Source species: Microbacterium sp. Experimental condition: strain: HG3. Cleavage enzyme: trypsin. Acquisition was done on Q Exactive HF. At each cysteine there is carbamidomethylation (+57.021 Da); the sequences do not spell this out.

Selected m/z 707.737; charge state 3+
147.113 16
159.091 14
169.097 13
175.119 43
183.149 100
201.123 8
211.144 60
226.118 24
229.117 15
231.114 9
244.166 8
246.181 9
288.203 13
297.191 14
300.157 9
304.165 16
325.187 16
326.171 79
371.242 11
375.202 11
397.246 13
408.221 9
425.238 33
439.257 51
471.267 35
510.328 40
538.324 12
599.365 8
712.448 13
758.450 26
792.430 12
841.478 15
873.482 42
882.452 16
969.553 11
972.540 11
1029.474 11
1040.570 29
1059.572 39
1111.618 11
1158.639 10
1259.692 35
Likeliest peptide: LPIDVPAGVTVSVDGREVAVK (99%)
Mods: none | Formula: C94H161N25O30 | Calculated mass: 2120.1841 Da | Explained intensity: 68% | Cleavages seen: 11 of 20 | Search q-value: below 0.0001 | Protein: Large ribosomal subunit protein uL6 (rplF, A0AAD3X3L4) | Residues: 7-27 | Neutral mass: 2120.189 Da
Explained peaks: y(1) (147.113), internal PA (169.097), a(2) (183.149), internal VT (201.123), b(2) (211.144), internal PAG (226.118), internal ID (229.117), y(2) (246.181), internal EVA (300.157), internal VPAG (325.187), internal PID (326.171), internal PIDV (425.238), b(4) (439.257), a(5) (510.328), b(5) (538.324), y(7) (758.450), y(16)^2 (792.430), y(8) (873.482), y(9) (972.540), y(10) (1059.572), y(11) (1158.639), y(12) (1259.692)